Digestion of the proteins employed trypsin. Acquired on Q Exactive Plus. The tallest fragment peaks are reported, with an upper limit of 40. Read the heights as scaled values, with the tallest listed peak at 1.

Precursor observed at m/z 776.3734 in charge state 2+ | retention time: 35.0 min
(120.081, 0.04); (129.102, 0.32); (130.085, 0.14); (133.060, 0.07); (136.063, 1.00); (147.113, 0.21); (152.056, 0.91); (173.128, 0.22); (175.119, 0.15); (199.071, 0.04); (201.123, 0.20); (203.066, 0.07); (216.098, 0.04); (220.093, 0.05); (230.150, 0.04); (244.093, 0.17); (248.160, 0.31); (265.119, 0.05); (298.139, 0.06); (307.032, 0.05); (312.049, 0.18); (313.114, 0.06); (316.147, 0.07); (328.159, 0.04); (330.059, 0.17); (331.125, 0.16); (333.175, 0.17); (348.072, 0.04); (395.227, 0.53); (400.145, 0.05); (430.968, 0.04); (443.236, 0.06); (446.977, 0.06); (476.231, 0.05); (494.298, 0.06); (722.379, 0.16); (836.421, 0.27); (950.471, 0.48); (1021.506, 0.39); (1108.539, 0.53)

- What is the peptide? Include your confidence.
  LSDQSANNNNVFTK, 0.99

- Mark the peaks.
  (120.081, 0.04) Imm-F; (129.102, 0.32) y1-H2O; (130.085, 0.14) y1-NH3; (133.060, 0.07) ?; (136.063, 1.00) ?; (147.113, 0.21) y1; (152.056, 0.91) ?; (173.128, 0.22) a2; (175.119, 0.15) ?; (199.071, 0.04) ?; (201.123, 0.20) b2; (203.066, 0.07) int(SD); (216.098, 0.04) int(QS); (220.093, 0.05) ?; (230.150, 0.04) y2-H2O; (244.093, 0.17) int(DQ); (248.160, 0.31) y2; (265.119, 0.05) ?; (298.139, 0.06) b3-H2O; (307.032, 0.05) ?; (312.049, 0.18) ?; (313.114, 0.06) int(SDQ-H2O); (316.147, 0.07) b3; (328.159, 0.04) int(NNV); (330.059, 0.17) ?; (331.125, 0.16) int(SDQ); (333.175, 0.17) ?; (348.072, 0.04) ?; (395.227, 0.53) y3; (400.145, 0.05) ?; (430.968, 0.04) ?; (443.236, 0.06) ?; (446.977, 0.06) ?; (476.231, 0.05) ?; (494.298, 0.06) y4; (722.379, 0.16) y6; (836.421, 0.27) y7; (950.471, 0.48) y8; (1021.506, 0.39) y9; (1108.539, 0.53) y10

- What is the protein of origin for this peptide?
  Tax1-binding protein 1 (TAX1BP1, Q86VP1), residues 466 to 479.

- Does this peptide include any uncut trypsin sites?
  There are none.